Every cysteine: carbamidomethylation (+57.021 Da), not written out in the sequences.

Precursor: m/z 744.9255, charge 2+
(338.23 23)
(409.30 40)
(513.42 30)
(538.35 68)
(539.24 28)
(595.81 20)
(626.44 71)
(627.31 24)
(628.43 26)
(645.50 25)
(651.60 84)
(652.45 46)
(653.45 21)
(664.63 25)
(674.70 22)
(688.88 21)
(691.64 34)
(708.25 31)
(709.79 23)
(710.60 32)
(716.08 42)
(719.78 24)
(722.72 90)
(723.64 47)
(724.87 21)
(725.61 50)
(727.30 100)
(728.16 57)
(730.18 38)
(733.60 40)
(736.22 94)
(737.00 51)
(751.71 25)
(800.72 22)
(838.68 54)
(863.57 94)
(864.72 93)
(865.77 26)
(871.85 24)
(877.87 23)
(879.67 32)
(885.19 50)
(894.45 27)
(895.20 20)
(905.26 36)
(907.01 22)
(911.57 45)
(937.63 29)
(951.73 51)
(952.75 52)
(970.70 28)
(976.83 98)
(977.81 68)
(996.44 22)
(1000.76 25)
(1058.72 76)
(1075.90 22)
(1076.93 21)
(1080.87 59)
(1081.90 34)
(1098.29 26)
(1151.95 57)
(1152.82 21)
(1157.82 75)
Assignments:
  338.23 y2 +YR
  409.30 y3 +A
  538.35 y4 +E
  651.60 y5 +I
  863.57 y7 +IV
  976.83 y8 +L
  1075.90 y9 +V
  513.42 b5
  626.44 b6 +L
  838.68 b8 +IV
  951.73 b9 +I
  1080.87 b10 +E
  1151.95 b11 +A
  736.22 parent-H2O++
  539.24 y4 iso1
  627.31 b6 iso1
  652.45 y5 iso1
  977.81 y8 iso1
  1081.90 b10 iso1
  1152.82 b11 iso1
Likeliest peptide: VANEVLIVIEAYR, probability 0.99
Modified residues: none; Chemical formula: C68H113N17O20; Calculated monoisotopic mass: 1487.8348 Da; Intensity explained: 39%; Backbone bonds with an ion: 7 of 12

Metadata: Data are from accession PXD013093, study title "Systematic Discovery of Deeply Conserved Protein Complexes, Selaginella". The biological source of the sample is Selaginella moellendorffii. Protein digestion was performed with trypsin. These spectra were measured on Orbitrap Fusion Lumos. Fragment m/z values are accurate only to about 0.5.